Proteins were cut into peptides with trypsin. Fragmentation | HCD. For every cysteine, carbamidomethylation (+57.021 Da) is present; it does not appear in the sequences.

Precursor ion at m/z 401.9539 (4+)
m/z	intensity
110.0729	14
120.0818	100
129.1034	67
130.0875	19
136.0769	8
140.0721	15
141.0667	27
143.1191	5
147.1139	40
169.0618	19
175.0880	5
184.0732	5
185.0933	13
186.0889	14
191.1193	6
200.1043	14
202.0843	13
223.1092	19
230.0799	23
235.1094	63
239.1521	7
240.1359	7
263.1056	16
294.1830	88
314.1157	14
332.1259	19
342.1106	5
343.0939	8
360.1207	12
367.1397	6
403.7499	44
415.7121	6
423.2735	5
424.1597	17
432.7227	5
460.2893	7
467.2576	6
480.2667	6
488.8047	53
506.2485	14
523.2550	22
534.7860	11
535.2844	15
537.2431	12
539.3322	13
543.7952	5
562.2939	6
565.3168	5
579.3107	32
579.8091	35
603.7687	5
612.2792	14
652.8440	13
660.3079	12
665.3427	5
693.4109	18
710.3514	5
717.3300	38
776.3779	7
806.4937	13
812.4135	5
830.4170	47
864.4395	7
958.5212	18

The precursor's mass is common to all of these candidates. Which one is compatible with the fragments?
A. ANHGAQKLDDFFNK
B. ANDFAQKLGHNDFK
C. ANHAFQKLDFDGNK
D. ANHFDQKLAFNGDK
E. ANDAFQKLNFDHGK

Candidate B: ANDFAQKLGHNDFK. For the b and y ions, the match counts are 3 for A, 13 for B, 3 for C, 3 for D and 9 for E.

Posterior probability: 99%
Ions assigned: immonium H (110.07), immonium F (120.08), y1-H2O (129.10), y1-NH3 (130.09), y1 (147.11), b2-NH3 (169.06), b2 (186.09), int. AQ (200.10), int. ND-CO (202.08), int. ND (230.08), int. DF-CO (235.11), int. DF (263.11), y2 (294.18), int. HND (367.14), y7++ (415.71), int. GHND (424.16), y4 (523.26), y9-H2O++ (534.79), y9-NH3++ (535.28), y9++ (543.80), y10++ (579.31), y10++ isotope (579.81), y11++ (652.84), y5 (660.31), y12++ (710.35), y6 (717.33), y7-H2O (812.41), y7 (830.42), y8 (958.52)